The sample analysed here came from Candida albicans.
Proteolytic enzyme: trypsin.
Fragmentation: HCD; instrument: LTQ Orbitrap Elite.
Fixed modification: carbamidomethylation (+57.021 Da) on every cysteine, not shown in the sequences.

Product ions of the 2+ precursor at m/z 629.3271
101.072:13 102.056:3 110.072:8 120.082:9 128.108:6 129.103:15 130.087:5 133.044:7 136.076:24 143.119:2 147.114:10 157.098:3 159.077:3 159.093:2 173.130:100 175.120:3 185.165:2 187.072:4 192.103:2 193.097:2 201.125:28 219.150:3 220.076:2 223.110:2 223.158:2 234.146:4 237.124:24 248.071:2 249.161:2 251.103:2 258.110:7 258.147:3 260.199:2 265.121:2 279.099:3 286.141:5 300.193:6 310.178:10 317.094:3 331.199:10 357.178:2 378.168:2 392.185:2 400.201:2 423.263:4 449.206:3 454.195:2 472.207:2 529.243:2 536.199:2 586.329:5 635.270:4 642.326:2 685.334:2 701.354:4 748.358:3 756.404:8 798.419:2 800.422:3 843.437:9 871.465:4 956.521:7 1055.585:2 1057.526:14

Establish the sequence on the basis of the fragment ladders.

Precursor (2+) at m/z 629.3271: neutral mass 1256.640 Da.

In the y series, reading runs from the C-terminus and begins at water plus a proton (19.018):
y1 147.114: +128.096 = K
y2 310.178: +163.064 = Y
y3 423.263: +113.085 = L/I
y4 586.329: +163.066 = Y
y5 701.354: +115.025 = D
y6 800.422: +99.068 = V
y7 871.465: +71.043 = A
y ion 1057.526: +186.061 = tentatively W, or A + D, or E + G, order unknown
The gap from the last y ion to the whole peptide (MH+) is 200.12, which corresponds to tentatively L/I + S, or T + V, order unknown

b ladder from the N-terminus, baseline proton = 1.007:
b2 201.125: +200.118 = tentatively L/I + S, or T + V, order unknown
b3 258.147: +57.022 = G

Between the cleavages of b 258.147 and y 871.465, by the precursor mass: 129.04 = E

Reading, N- to C-terminus: [200.118]GEAVDYLYK (unresolved stretches are given as masses). L is written for L/I.

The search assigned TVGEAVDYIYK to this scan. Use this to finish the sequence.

200.118: TV, 200.116 by calculation
Whole peptide: calculated 1256.629 Da, measured 1256.640.

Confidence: almost certain, 99%
What each peak is:
102.056  imm(E)
129.103  y1-H2O
130.087  y1-NH3
136.076  imm(Y)
147.114  y1
157.098  internal VG
159.077  internal GE-CO
173.130  a2
187.072  internal GE
201.125  b2
251.103  internal DY-CO
258.110  internal GEA
258.147  b3
279.099  internal DY
286.141  internal VGE
310.178  y2
357.178  internal VGEA
378.168  internal VDY
392.185  internal DYI
423.263  y3
449.206  internal AVDY
586.329  y4
701.354  y5
800.422  y6
871.465  y7
1057.526  y9
Probable second peptide in the scan: SLVLSPQNIER (2+, m/z 628.36): y1 175.120, b3 300.193, y6 756.404, y7 843.437, y8 956.521, y9 1055.585